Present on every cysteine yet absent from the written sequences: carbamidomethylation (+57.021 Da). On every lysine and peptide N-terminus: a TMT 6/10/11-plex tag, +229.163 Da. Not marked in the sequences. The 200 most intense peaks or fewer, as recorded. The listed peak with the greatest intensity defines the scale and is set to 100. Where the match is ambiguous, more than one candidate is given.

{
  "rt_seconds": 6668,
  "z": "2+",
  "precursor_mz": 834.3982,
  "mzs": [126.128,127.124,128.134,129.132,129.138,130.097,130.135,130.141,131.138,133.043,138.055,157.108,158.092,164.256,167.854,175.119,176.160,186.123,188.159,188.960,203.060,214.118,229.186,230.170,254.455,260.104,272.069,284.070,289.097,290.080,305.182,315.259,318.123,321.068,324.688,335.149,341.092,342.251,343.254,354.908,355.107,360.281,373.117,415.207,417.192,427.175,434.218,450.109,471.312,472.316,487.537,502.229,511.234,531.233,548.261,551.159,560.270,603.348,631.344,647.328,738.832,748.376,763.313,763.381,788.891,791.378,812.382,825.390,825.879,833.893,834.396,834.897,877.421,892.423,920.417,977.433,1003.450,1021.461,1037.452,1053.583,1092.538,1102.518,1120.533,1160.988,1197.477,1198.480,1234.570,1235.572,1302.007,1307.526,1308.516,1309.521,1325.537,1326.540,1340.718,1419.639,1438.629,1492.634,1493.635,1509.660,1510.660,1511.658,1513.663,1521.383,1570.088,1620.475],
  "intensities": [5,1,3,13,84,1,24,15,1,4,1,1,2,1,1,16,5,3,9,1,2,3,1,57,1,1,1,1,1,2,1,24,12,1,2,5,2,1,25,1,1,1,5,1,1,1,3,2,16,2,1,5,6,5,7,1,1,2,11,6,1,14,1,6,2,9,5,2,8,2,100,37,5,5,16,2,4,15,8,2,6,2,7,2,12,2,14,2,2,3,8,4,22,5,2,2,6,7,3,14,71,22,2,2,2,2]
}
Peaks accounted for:
175.119: y1 +R
335.149: y2 +C
434.218: y3 +V
548.261: y4 +N
647.328: y5 +V
748.376: y6 +T
877.421: y7 +E
1037.452: y8 +C
1197.477: y9 +C
1325.537: y10 +Q
343.254: b1 +I
471.312: b2 +Q
631.344: b3 +C
791.378: b4 +C
920.417: b5 +E
1021.461: b6 +T
1120.533: b7 +V
1234.570: b8 +N
157.108: y1-H2O
158.092: y1-NH3
318.123: y2-NH3
417.192: y3-NH3
531.233: y4-NH3
1307.526: y10-H2O
1308.516: y10-NH3
1003.450: b6-H2O
1102.518: b7-H2O
315.259: a1
603.348: a3
763.381: a4
892.423: a5
1092.538: a7
825.390: parent-H2O²⁺
825.879: parent-NH3²⁺
834.396: parent²⁺
186.123: int VN-CO
214.118: int VN
260.104: int VC
272.069: int CE-H2O
289.097: int QC
290.080: int CE
321.068: int CC
450.109: int CCE
551.159: int CCET
133.043: immonium C(cam)
230.170: cleaved tag
126.128: reporter
127.124: reporter
128.134: reporter
129.132: reporter
129.138: reporter
130.135: reporter
130.141: reporter
131.138: reporter
472.316: b2 13C
834.897: parent²⁺ 13C
1198.480: y9 13C
1235.572: b8 13C
1309.521: y10-NH3 13C
1326.540: y10 13C
Candidate: IQCCETVNVCR [99%]
Elemental formula: C63[13C]4H115N20[15N]O22S3
Calculated monoisotopic mass: 1666.7792 Da
Precursor error: +1.6 ppm
Explained intensity: 77%
Backbone bonds with an ion: 10 of 10
Protein match: Mucin-5AC (MUC5AC, P98088)
Species: Homo sapiens

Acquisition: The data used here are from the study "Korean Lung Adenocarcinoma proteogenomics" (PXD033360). Biological source: Homo sapiens. The digestion used trypsin. Acquisition details: instrument Q Exactive, fragmentation HCD.